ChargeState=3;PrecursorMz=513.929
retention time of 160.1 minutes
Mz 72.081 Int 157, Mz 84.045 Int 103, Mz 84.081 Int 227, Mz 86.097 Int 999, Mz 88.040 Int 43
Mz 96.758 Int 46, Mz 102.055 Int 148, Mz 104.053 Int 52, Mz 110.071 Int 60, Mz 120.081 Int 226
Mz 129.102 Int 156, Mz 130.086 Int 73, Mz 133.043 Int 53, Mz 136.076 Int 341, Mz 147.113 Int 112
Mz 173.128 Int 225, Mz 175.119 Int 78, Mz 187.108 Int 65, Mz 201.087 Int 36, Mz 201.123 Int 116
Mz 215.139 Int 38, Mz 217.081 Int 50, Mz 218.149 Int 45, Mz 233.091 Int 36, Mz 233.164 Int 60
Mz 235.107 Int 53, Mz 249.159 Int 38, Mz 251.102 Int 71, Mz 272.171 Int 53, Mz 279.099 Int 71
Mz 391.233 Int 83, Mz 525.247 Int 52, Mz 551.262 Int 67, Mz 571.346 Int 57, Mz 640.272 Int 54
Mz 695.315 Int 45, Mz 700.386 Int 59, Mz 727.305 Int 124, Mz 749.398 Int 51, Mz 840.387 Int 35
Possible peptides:
1. KIESLELSDC(cam)FAK | 99%
Modified residues: carbamidomethylation on C10
Monoisotopic mass: 1538.7650 Da
Bonds covered: 7 of 12
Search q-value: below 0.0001
Source protein: Uncharacterized protein (TRIADDRAFT_64182, B3S4P9)
Position in protein: 70-82
Precursor neutral mass: 1538.765 Da
Ion assignments:
84.045: E-H2O immonium
84.081: K-NH3 immonium
86.097: L/I immonium
88.040: D immonium
102.055: E immonium
120.081: F immonium
129.102: y1-H2O
130.086: y1-NH3
133.043: C(cam) immonium
147.113: y1
201.123: y2-NH3
217.081: int. ES
218.149: y2
525.247: y4
571.346: b5
640.272: y5
700.386: b6
727.305: y6
840.387: y7

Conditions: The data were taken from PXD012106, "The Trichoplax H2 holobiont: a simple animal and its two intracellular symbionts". The origin of the sample is Trichoplax sp. H2. The sample: material: whole animals. Protease used: trypsin. Measured on Q Exactive (HCD).